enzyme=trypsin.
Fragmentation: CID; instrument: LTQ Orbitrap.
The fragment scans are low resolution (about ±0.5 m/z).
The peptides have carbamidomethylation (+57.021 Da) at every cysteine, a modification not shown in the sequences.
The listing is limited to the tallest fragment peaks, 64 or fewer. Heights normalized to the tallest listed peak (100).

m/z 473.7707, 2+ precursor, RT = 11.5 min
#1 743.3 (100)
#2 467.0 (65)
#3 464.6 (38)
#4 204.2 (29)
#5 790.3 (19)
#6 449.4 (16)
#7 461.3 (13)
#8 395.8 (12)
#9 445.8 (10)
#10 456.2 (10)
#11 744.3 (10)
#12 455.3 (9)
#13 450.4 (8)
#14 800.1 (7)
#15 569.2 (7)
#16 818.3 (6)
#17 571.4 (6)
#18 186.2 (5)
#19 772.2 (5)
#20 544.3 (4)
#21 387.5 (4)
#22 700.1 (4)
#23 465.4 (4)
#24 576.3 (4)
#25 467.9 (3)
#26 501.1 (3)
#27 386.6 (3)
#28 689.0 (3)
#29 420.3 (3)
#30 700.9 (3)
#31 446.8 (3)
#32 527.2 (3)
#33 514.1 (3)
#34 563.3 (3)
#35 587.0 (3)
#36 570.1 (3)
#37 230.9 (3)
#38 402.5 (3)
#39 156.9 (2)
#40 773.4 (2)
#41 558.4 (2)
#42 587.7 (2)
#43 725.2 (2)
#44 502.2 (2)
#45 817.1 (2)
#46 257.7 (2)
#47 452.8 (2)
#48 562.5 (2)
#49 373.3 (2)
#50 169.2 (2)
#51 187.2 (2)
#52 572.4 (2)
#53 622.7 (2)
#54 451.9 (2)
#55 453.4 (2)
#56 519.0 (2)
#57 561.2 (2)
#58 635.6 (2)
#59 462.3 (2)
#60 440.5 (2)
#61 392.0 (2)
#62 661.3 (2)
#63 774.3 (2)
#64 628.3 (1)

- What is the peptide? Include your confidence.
  GVTLRTDGK [99%]

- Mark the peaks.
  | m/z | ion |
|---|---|
| 743.3 | b7 |
| 464.6 | prec-H2O^2 |
| 204.2 | y2 |
| 790.3 | y7 |
| 395.8 | y7^2 |
| 744.3 | b7 iso1 |
| 576.3 | y5 |
| 527.2 | b5 |
| 156.9 | b2 |
| 725.2 | b7-H2O |
| 628.3 | b6 |

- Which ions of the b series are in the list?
  b2, b5, b6 and b7.

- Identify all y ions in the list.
  y2, y5 and y7.

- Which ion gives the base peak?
  That peak, m/z 743.3, is b7: the first 7 residues (GVTLRTD), charge 1+.

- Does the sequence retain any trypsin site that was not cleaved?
  1 skipped, after R5.